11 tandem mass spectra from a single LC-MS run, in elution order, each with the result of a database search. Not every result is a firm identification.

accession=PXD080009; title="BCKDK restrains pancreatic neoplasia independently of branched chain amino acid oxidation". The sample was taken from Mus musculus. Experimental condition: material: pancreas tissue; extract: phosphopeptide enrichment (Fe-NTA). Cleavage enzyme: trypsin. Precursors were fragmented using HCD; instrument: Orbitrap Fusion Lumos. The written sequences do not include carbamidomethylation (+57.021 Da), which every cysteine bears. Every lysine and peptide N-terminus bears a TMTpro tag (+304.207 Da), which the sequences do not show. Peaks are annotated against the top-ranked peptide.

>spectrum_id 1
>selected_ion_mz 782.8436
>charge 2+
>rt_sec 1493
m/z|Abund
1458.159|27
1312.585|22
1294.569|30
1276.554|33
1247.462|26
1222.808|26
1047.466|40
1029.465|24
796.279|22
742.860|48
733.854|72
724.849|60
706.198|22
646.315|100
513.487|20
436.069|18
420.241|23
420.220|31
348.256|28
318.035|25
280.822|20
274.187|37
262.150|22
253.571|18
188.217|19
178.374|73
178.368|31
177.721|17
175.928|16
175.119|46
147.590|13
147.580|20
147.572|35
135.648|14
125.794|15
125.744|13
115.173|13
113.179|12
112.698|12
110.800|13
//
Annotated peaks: 175.119 [y1] | 262.150 [y2] | 420.220 [y4] | 420.241 [b1] | 646.315 [y6] | 733.854 [prec-H3PO4++] | 796.279 [y7-NH3] | 1047.466 [y11-H3PO4]
Likeliest peptide: DSASSS[Phospho]PESASR (confidence 0.50); alternatively DSAS[Phospho]SSPESASR (confidence 0.20); alternatively DSASS[Phospho]SPESASR (confidence 0.15); alternatively DS[Phospho]ASSSPESASR (confidence 0.05)
The doubt is over which residue is modified.

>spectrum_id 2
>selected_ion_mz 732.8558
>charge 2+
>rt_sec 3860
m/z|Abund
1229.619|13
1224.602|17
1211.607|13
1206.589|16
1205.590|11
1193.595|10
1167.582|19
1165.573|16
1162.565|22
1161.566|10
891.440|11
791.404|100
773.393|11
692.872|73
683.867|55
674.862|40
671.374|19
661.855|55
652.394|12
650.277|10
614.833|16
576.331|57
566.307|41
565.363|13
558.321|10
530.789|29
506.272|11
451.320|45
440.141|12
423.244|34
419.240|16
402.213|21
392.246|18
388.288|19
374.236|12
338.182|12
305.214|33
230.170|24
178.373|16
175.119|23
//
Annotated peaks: 175.119 [y1] | 305.214 [cleaved tag] | 392.246 [b1] | 402.213 [y3-NH3] | 419.240 [y3] | 506.272 [y4] | 576.331 [b3-H3PO4] | 683.867 [prec-H3PO4++] | 773.393 [y7-H2O] | 791.404 [y7]
Likeliest peptide: STT[Phospho]PTSSPFR (confidence 0.85); alternatively ST[Phospho]TPTSSPFR (confidence 0.10)
The doubt is over which residue is modified.

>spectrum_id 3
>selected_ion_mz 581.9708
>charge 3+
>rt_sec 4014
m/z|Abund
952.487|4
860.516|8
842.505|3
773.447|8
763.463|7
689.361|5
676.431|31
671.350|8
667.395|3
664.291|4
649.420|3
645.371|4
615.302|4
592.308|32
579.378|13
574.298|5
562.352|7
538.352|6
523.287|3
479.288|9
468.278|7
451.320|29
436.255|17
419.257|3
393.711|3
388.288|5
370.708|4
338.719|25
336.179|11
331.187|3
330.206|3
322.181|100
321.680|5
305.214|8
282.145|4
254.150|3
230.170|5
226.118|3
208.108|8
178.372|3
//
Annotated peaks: 226.118 [internal PQ] | 282.145 [internal PPS] | 305.214 [cleaved tag] | 330.206 [y3-NH3++] | 338.719 [y3++] | 436.255 [b1] | 451.320 [y1] | 479.288 [y6++] | 523.287 [b2] | 562.352 [y2-NH3] | 579.378 [y2] | 592.308 [b3-H3PO4] | 676.431 [y3] | 689.361 [b4-H3PO4] | 763.463 [y4] | 842.505 [y5-H2O] | 860.516 [y5]
Likeliest peptide: MSS[Phospho]PPPSPQK (confidence 0.98)

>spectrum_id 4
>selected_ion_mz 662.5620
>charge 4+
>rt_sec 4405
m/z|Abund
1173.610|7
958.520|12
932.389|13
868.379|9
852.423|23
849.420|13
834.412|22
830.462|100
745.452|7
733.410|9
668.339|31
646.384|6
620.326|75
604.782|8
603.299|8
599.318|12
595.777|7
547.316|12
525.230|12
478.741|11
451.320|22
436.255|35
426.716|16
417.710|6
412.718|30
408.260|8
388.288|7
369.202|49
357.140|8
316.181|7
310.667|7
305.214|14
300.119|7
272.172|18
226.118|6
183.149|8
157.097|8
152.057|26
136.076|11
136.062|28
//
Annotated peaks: 136.076 [immonium Y] | 226.118 [internal QP] | 272.172 [y2] | 300.119 [internal PSD] | 305.214 [cleaved tag] | 310.667 [y5++] | 357.140 [internal PSDG] | 408.260 [a1] | 436.255 [b1] | 525.230 [internal PSDGPA] | 599.318 [b2] | 603.299 [y5-NH3] | 620.326 [y5] | 668.339 [b3-H3PO4] | 733.410 [y6] | 830.462 [y7] | 849.420 [y16++] | 852.423 [b5-H3PO4] | 932.389 [b5-H2O] | 958.520 [y8] | 1173.610 [y10]
Likeliest peptide: MYS[Phospho]PSPSDGPASQQPLPNHPR (confidence 0.95)

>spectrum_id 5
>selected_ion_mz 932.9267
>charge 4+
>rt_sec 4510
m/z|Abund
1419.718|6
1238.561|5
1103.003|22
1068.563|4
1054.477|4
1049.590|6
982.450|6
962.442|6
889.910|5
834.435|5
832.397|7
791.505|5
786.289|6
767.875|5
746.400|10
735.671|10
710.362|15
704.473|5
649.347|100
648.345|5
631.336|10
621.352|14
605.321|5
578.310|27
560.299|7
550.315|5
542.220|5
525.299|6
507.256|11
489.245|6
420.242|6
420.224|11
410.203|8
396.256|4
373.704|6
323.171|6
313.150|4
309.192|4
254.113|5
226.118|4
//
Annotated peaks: 226.118 [internal PQ] | 313.150 [internal PQS] | 323.171 [internal PPQ] | 396.256 [y4++] | 410.203 [internal PPQS] | 420.224 [internal PPPQ] | 420.242 [b1] | 507.256 [internal PPPQS] | 525.299 [y6++] | 542.220 [internal PGSGQD] | 550.315 [a3] | 560.299 [b3-H2O] | 578.310 [b3] | 621.352 [a4] | 631.336 [b4-H2O] | 649.347 [b4] | 704.473 [y3] | 710.362 [y9-H3PO4++] | 746.400 [b5] | 767.875 [y10-H3PO4++] | 791.505 [y4] | 832.397 [y11-H3PO4++] | 889.910 [y12-H3PO4++] | 982.450 [y14-H3PO4++] | 1049.590 [y6] | 1054.477 [y16-H3PO4++] | 1068.563 [b8] | 1103.003 [y17-H3PO4++] | 1238.561 [y20-H3PO4++] | 1419.718 [y9-H3PO4]
Likeliest peptide: DGTAPPPQSPSSPGSGQDEDWS[Phospho]DEESPRK (confidence 0.99)

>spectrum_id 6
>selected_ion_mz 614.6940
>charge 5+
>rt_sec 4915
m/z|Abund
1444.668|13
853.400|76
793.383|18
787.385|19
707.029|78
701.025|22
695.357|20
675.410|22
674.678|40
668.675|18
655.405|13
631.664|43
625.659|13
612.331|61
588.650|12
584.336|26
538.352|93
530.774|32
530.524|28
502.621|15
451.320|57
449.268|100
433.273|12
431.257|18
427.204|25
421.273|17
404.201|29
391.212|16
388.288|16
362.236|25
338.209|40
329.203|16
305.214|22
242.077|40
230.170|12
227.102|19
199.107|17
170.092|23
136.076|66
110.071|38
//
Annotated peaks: 110.071 [immonium H] | 136.076 [immonium Y] | 199.107 [internal PE-CO] | 227.102 [internal PE] | 305.214 [cleaved tag] | 329.203 [y3-H2O++] | 338.209 [y3++] | 362.236 [b1] | 421.273 [a2] | 431.257 [b2-H2O] | 449.268 [b2] | 451.320 [y1] | 502.621 [y10+++] | 538.352 [y2] | 584.336 [a3] | 588.650 [y12+++] | 612.331 [b3] | 631.664 [y13+++] | 674.678 [y14+++] | 675.410 [y3] | 707.029 [y15+++] | 853.400 [b6-H3PO4]
Likeliest peptide: GSYGS[Phospho]DPEEEEYRQQLAAHSK (confidence 0.98)

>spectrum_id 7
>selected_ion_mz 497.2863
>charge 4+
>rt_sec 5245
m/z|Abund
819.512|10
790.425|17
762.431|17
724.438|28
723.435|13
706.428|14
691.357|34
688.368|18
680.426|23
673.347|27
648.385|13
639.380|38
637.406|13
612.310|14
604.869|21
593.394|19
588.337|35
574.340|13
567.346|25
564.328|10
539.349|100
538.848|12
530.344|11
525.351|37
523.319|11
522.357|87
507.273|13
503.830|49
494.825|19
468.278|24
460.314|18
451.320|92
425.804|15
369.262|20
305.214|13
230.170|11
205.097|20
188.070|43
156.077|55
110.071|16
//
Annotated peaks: 305.214 [cleaved tag] | 369.262 [b1++] | 425.804 [b2++] | 451.320 [y1] | 460.314 [b3-H3PO4++] | 503.830 [b4-H3PO4++] | 522.357 [y2] | 539.349 [b5-H3PO4++] | 588.337 [b5++] | 593.394 [y3] | 604.869 [b6-H3PO4++] | 648.385 [b7-H3PO4++] | 680.426 [y4] | 688.368 [b7-H2O++]
Likeliest peptide: KLS[Phospho]SAMSAAK (confidence 0.90); alternatively KLSS[Phospho]AMSAAK (confidence 0.10)
The doubt is over which residue is modified.

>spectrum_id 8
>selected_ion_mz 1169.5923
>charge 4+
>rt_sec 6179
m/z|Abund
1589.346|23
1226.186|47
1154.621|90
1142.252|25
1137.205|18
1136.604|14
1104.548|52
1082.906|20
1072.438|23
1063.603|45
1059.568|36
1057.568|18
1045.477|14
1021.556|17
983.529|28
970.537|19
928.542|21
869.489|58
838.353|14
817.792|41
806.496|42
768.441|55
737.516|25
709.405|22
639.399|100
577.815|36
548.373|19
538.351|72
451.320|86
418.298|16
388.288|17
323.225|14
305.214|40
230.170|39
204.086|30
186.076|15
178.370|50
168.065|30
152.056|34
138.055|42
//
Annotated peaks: 305.214 [cleaved tag] | 451.320 [y1] | 538.351 [y2] | 577.815 [y8++] | 639.399 [y3] | 709.405 [b10+++] | 737.516 [b1] | 768.441 [y4] | 806.496 [b6++] | 817.792 [b13+++] | 869.489 [y5] | 970.537 [y6] | 1057.568 [y7] | 1063.603 [b10++] | 1136.604 [y8-H2O] | 1154.621 [y8] | 1226.186 [b13++] | 1589.346 [b20-NH3++]
Likeliest peptide: KTEKPDQDRDPIDALSEDLDS[Phospho]CPSTTETSK (confidence 0.45); alternatively KTEKPDQDRDPIDALS[Phospho]EDLDSCPSTTETSK (confidence 0.45)
The doubt is over which residue is modified.

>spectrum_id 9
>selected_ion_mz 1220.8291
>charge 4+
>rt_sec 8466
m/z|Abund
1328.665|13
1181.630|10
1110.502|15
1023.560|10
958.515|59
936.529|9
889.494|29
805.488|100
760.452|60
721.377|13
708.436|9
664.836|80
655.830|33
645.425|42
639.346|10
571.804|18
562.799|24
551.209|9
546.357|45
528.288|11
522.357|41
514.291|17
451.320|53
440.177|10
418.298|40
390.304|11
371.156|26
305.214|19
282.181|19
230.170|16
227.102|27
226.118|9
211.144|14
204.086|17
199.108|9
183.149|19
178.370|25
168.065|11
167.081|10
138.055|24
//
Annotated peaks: 183.149 [internal PL-CO] | 199.108 [internal PE-CO] | 211.144 [internal PL] | 226.118 [internal QP] | 227.102 [internal PE] | 282.181 [internal PLA] | 305.214 [cleaved tag] | 371.156 [internal PSAD] | 390.304 [a1] | 418.298 [b1] | 451.320 [y1] | 522.357 [y2] | 546.357 [b2] | 639.346 [internal PLATQQ] | 645.425 [b3] | 708.436 [y3] | 760.452 [b4] | 805.488 [y4] | 889.494 [b5] | 936.529 [y5] | 958.515 [b6-H3PO4] | 1023.560 [y6] | 1110.502 [y16++] | 1181.630 [y8] | 1328.665 [b10-H3PO4]
Likeliest peptide: IQVDES[Phospho]PSADLLGSPEPLATQQPQEEEEHCASSMPWAK (confidence 0.90)

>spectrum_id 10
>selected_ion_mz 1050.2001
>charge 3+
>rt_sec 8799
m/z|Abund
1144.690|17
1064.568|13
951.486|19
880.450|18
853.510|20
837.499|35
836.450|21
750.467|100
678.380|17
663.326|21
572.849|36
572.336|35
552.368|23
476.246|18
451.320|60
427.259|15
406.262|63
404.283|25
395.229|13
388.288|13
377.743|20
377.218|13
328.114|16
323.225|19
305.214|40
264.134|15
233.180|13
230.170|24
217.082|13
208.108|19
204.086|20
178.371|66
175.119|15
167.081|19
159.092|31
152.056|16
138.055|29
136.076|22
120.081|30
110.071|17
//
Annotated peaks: 217.082 [internal DT] | 305.214 [cleaved tag] | 395.229 [internal PPLS] | 406.262 [b1] | 427.259 [internal LALE] | 451.320 [y1] | 552.368 [y2] | 572.336 [b3-H3PO4] | 572.849 [y8++] | 750.467 [y4] | 837.499 [y5] | 853.510 [b6-H3PO4] | 880.450 [b5] | 951.486 [b6] | 1064.568 [b7] | 1144.690 [y8]
Likeliest peptide: TPS[Phospho]PLALEDTVELSS[Phospho]PPLSPTTK (confidence 0.45); alternatively TPS[Phospho]PLALEDTVELS[Phospho]SPPLSPTTK (confidence 0.25); alternatively TPS[Phospho]PLALEDT[Phospho]VELSSPPLSPTTK (confidence 0.20)
The doubt is over which residue is modified.

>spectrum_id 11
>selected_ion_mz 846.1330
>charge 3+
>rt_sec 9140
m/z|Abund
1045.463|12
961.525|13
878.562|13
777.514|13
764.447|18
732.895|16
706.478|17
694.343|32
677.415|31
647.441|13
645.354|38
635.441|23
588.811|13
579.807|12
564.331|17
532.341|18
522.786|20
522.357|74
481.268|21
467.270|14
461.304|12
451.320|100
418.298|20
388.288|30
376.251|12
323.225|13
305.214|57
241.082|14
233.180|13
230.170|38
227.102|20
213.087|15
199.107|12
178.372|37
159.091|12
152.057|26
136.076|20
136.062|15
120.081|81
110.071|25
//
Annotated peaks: 305.214 [cleaved tag] | 451.320 [y1] | 522.357 [y2] | 564.331 [b3] | 635.441 [y3] | 677.415 [b4] | 706.478 [y4] | 764.447 [b5] | 777.514 [y5] | 878.562 [y6] | 961.525 [b8-H3PO4]
Likeliest peptide: SATISGS[Phospho]ATNLASLTAALAK (confidence 0.95)